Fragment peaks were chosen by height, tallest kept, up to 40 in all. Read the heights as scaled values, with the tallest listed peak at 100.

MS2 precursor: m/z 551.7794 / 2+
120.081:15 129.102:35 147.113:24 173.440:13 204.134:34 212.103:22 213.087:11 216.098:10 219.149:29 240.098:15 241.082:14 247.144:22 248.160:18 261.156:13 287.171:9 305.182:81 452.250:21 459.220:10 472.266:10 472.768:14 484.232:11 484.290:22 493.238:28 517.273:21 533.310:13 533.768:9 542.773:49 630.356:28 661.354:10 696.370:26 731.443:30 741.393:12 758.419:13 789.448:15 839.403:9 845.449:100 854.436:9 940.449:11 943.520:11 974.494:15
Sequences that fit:
#1 QESQLRNEV 99%
Formula: C44H75N15O18 | Calculated mass: 1101.5415 Da | Error: +2.5 ppm | Explained intensity: 37% | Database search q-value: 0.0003 | Neutral mass: 1101.544 Da | Order not shown by the fragments: R6-E8
Explained peaks: 240.098 b2-18 | 241.082 b2-17 | 484.232 b8-18(2+) | 493.238 b8(2+) | 517.273 y4 | 542.773 p-18(2+) | 630.356 y5 | 741.393 y6-17 | 758.419 y6 | 839.403 b7-17 | 845.449 y7 | 974.494 y8

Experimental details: Sample species: Homo sapiens. Protease: none. Tandem mass spectra were obtained on Orbitrap Fusion.